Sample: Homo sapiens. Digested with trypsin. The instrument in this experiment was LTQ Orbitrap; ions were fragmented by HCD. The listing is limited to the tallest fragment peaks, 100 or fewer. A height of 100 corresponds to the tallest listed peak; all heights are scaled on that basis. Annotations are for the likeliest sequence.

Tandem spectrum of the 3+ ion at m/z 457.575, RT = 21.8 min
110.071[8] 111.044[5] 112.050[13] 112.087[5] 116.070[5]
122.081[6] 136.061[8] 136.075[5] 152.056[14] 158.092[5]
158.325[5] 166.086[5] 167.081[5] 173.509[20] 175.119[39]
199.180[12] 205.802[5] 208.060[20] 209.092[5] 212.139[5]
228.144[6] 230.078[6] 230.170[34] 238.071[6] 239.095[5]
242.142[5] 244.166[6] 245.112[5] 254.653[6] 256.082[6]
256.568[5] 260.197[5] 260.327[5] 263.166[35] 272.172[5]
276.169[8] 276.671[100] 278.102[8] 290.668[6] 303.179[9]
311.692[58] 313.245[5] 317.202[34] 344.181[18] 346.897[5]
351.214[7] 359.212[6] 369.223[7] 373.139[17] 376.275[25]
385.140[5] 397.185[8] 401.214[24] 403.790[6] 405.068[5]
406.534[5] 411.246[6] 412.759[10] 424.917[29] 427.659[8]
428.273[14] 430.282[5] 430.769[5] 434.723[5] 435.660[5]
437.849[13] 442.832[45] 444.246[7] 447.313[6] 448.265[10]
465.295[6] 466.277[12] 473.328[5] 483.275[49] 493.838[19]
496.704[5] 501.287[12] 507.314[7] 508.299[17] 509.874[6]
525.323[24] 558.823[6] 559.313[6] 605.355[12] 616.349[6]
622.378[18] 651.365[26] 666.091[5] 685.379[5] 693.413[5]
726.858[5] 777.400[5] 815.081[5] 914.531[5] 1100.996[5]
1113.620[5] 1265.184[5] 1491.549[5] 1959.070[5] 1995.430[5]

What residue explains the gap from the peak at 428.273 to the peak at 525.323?
Peak-to-peak difference 97.050; matches proline (P), residue mass 97.053.

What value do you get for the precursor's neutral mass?
1369.703 Da, calculated as (m/z − 1.00728) × 3.

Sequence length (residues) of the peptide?
Length: 10 residues.

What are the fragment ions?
[(311.692, "y5^2"), (483.275, "b3-98"), (175.119, "y1"), (263.166, "y4^2"), (317.202, "b1"), (230.170, "tag ion"), (424.917, "parent-98^3"), (651.365, "b5-98"), (525.323, "y4"), (622.378, "y5"), (508.299, "y4-17"), (428.273, "y3"), (605.355, "y5-17"), (448.265, "int PPPR"), (303.179, "y5-17^2"), (507.314, "y4-18"), (351.214, "int PPR"), (411.246, "y3-17"), (254.653, "y4-17^2"), (616.349, "int PAPPPR"), (693.413, "y6"), (112.087, "R-17 immonium"), (158.092, "y1-17")]

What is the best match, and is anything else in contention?
[TMT6plex]-SPS[Phospho]PAPPPRR (0.95)

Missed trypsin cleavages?
The enzyme failed to cut after R9, giving a count of 1.

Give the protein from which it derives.
Serine/arginine repetitive matrix protein 1 (SRRM1, Q8IYB3), residues 560 to 569.

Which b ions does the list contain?
b1.

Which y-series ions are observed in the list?
y1, y3, y4, y5 and y6.